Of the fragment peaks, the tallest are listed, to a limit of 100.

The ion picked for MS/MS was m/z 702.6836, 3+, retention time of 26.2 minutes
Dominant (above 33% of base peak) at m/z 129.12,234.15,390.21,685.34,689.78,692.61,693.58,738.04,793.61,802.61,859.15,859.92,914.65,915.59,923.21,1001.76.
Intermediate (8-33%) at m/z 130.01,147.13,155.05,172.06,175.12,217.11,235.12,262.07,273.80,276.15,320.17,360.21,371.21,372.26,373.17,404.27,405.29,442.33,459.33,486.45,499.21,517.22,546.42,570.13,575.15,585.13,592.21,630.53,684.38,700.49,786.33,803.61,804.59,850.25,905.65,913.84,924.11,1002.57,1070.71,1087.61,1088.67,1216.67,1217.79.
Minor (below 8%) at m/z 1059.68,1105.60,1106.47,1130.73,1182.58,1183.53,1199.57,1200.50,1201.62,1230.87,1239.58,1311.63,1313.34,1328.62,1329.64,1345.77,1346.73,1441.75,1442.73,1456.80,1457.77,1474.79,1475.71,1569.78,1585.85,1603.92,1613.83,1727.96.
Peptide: NFQLEEEEQNEAKLKEK, probability 99%
PTMs: none; Molecular formula: C90H144N24O34; Bonds covered: 11 of 16; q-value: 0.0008; Species: Homo sapiens; Order not fixed by the main ion series: N1-F2, Q9-K13
Peaks accounted for: 147.13 = y1, 276.15 = y2, 404.27 = y3, 517.22 = y4, 1087.61 = y9, 1216.67 = y10, 1345.77 = y11, 1474.79 = y12, 738.04 = y12++, 1603.92 = y13, 802.61 = y13++, 859.15 = y14++, 923.21 = y15++, 262.07 = b2, 390.21 = b3, 129.12 = y1-H2O, 499.21 = y4-H2O, 1199.57 = y10-NH3, 1328.62 = y11-NH3, 1457.77 = y12-NH3, 1585.85 = y13-H2O, 793.61 = y13-H2O++, 372.26 = b3-H2O, 373.17 = b3-NH3, 786.33 = b13-H2O++, 234.15 = a2, 1088.67 = y9 isotope, 1217.79 = y10 isotope, 1329.64 = y11-NH3 isotope, 1346.73 = y11 isotope, 1475.71 = y12 isotope

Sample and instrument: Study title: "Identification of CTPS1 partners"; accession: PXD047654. Sample source (organism): Homo sapiens. Proteins were cut into peptides with trypsin. Fragment spectra were generated by HCD and measured on Orbitrap Fusion. Expect fragment mass errors of up to 0.5 m/z.